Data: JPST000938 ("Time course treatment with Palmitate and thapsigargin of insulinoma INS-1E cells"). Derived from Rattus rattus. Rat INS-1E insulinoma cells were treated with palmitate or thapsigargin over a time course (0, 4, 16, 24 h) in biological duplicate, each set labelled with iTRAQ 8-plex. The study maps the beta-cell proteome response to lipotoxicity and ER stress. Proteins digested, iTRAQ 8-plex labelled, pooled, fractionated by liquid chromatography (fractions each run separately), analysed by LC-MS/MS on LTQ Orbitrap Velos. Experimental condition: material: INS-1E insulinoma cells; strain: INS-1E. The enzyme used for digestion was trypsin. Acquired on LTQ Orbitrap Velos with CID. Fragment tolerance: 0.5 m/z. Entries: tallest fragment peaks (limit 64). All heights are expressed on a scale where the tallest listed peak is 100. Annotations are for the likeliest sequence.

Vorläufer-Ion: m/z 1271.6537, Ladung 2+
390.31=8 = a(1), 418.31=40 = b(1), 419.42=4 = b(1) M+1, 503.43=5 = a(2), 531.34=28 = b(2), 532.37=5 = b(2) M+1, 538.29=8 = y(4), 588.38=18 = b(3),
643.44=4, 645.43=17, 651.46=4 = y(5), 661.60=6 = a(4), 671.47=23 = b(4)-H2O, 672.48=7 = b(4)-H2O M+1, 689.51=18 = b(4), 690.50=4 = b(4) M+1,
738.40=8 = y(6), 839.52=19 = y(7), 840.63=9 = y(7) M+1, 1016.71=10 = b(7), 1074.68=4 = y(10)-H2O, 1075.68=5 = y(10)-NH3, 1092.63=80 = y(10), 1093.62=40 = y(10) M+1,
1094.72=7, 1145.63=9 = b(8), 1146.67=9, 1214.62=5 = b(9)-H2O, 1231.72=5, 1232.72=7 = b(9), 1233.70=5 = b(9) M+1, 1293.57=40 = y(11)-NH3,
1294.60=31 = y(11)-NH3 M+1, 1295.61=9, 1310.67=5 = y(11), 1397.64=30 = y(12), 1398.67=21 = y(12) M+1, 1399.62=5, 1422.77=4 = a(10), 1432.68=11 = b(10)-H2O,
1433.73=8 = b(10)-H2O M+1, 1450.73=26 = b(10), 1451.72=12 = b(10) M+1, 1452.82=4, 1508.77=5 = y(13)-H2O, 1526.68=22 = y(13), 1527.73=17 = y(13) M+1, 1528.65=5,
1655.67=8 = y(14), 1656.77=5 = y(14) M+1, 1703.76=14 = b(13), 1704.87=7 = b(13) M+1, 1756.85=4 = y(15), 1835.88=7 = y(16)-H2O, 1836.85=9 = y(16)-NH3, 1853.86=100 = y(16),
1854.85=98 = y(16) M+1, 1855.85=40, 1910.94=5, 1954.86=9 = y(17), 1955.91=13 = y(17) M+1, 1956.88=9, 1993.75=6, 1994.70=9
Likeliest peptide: [iTRAQ8plex]-LLGTPTEESW[Dioxidation]PGVTSISEFR [probable]
Calculated mass: 2541.2906 Da | Precursor error: +0.9 ppm | Bond coverage: 14 of 19 | Precursor neutral mass: 2541.293 Da